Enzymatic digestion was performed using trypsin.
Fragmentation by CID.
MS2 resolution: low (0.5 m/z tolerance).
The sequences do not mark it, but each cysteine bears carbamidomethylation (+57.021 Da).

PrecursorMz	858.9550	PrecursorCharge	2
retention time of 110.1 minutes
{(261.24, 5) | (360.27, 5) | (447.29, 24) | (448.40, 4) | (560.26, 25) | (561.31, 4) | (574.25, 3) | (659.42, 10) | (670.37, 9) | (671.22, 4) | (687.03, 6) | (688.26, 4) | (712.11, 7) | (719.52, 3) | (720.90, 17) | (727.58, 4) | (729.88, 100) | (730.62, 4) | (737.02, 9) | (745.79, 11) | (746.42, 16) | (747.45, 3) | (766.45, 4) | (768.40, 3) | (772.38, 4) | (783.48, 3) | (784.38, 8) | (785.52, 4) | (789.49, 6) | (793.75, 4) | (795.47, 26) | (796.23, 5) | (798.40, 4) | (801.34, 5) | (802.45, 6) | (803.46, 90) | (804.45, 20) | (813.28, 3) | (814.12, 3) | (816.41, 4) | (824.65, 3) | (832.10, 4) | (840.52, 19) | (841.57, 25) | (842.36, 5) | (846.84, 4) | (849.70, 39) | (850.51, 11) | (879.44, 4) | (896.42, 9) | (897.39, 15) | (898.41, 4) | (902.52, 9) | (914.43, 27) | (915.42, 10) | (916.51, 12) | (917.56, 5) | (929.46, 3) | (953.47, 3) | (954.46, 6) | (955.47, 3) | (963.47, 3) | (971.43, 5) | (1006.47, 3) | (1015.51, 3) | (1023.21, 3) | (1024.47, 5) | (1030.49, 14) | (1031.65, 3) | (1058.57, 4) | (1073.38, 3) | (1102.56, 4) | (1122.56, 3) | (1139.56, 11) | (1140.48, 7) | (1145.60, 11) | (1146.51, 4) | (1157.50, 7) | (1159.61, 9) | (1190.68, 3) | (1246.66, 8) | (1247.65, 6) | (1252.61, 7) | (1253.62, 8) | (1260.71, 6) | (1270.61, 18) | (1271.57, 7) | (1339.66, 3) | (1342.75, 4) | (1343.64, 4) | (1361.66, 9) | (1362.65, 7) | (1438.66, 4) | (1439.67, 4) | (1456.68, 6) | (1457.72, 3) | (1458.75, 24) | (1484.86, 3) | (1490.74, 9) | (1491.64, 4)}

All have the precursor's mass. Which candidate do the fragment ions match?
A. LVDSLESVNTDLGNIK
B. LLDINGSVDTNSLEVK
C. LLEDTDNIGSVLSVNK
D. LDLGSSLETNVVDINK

Final answer: C, LLEDTDNIGSVLSVNK.

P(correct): 99%
Annotated peaks: 261.24 is y2 | 360.27 is y3 | 447.29 is y4 | 560.26 is y5 | 659.42 is y6 | 746.42 is y7 | 803.46 is y8 | 916.51 is y9 | 1030.49 is y10 | 1145.60 is y11 | 1246.66 is y12 | 1361.66 is y13 | 1490.74 is y14 | 745.79 is y14^2 | 801.34 is b7 | 914.43 is b8 | 971.43 is b9 | 1058.57 is b10 | 1157.50 is b11 | 1270.61 is b12 | 1456.68 is b14 | 1343.64 is y13-H2O | 737.02 is y14-H2O^2 | 784.38 is b7-NH3 | 896.42 is b8-H2O | 897.39 is b8-NH3 | 953.47 is b9-H2O | 954.46 is b9-NH3 | 1139.56 is b11-H2O | 1252.61 is b12-H2O | 1253.62 is b12-NH3 | 1339.66 is b13-H2O | 1438.66 is b14-H2O | 1439.67 is b14-NH3 | 849.70 is parent-H2O^2 | 448.40 is y4 M+1 | 561.31 is y5 M+1 | 747.45 is y7 M+1 | 804.45 is y8 M+1 | 898.41 is b8-NH3 M+1 | 915.42 is b8 M+1 | 917.56 is y9 M+1 | 955.47 is b9-NH3 M+1 | 1031.65 is y10 M+1 | 1146.51 is y11 M+1 | 1247.65 is y12 M+1 | 1271.57 is b12 M+1 | 1362.65 is y13 M+1 | 1457.72 is b14 M+1 | 1491.64 is y14 M+1